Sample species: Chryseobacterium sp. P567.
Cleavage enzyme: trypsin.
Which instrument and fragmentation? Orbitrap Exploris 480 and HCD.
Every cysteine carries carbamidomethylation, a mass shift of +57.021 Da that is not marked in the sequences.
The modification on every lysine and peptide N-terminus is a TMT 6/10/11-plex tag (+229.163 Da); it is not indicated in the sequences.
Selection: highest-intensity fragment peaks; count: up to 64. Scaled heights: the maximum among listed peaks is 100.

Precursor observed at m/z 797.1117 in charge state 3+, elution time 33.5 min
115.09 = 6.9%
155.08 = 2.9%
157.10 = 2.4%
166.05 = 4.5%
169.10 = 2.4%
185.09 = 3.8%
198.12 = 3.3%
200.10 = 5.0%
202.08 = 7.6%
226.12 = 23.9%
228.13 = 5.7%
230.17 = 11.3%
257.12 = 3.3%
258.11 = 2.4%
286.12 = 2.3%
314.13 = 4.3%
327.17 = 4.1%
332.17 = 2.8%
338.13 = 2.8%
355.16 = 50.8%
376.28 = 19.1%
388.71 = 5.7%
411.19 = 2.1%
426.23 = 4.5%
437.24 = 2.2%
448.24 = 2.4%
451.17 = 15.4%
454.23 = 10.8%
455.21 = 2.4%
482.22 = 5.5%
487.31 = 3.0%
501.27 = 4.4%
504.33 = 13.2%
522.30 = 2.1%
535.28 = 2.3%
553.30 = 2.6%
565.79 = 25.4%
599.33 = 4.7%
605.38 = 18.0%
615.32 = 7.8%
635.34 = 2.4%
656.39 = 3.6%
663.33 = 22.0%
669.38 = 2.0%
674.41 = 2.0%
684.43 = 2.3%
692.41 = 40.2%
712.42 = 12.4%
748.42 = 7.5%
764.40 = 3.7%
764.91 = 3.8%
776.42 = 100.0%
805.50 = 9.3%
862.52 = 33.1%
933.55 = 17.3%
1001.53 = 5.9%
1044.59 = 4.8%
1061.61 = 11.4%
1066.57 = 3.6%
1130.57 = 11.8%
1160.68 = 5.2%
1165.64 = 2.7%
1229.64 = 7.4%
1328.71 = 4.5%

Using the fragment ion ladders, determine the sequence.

The precursor sits at m/z 797.1117 with charge 3+, so the neutral mass is 2388.313 Da.

y series, C-terminal residue first, counted from water plus a proton (19.018):
y1 376.28: +357.26 = K(+229.16)
y2 504.33: +128.05 = Q
y3 605.38: +101.05 = T
y4 692.41: +87.03 = S
y5 805.50: +113.09 = L/I
y6 862.52: +57.02 = G
y7 933.55: +71.03 = A
y8 1061.61: +128.06 = Q
y9 1160.68: +99.07 = V
Gap between the last y ion and the whole peptide (MH+): 1228.64 = a gap, not read here

Stepping through the b ions from the N-terminus, beginning from a proton (1.007):
b2 448.24: +447.23 = a gap (could be A + M(+15.99), or M + S, after taking off the terminal +229.16, in either order)
b3 535.28: +87.04 = S
b4 663.33: +128.05 = Q
b5 776.42: +113.09 = L/I
b7 1001.53: +225.11 = a gap (could be P + Q, in either order)
b8 1130.57: +129.04 = E
b9 1229.64: +99.07 = V
b10 1328.71: +99.07 = V

Result: {447.23}SQL{225.11}EVVQAGLSTQK, incomplete where a mass is shown. I and L are not distinguished.

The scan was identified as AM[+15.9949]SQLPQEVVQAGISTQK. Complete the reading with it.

The gap of 447.23 is [+229.1629]-AM[+15.9949], calculated 447.235.
The gap of 225.11 is PQ, calculated 225.111.
The whole peptide comes to 2388.309 Da, against 2388.313 measured.

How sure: 0.99
Annotation:
mz,ion
198.12,internal PQ-CO
200.10,internal QA
226.12,internal PQ
228.13,internal VQ
230.17,cleaved tag
257.12,internal QAG
258.11,internal QE
355.16,internal PQE
376.28,y(1)
426.23,internal SQLP
448.24,b(2)
454.23,internal PQEV
487.31,y(2)-NH3
504.33,y(2)
522.30,y(8)-H2O++
535.28,b(3)
553.30,internal PQEVV
599.33,b(4)-CH4SO
605.38,y(3)
635.34,a(4)
663.33,b(4)
674.41,y(4)-H2O
692.41,y(4)
712.42,b(5)-CH4SO
748.42,a(5)
776.42,b(5)
805.50,y(5)
862.52,y(6)
933.55,y(7)
1001.53,b(7)
1044.59,y(8)-NH3
1061.61,y(8)
1066.57,b(8)-CH4SO
1130.57,b(8)
1160.68,y(9)
1165.64,b(9)-CH4SO
1229.64,b(9)
1328.71,b(10)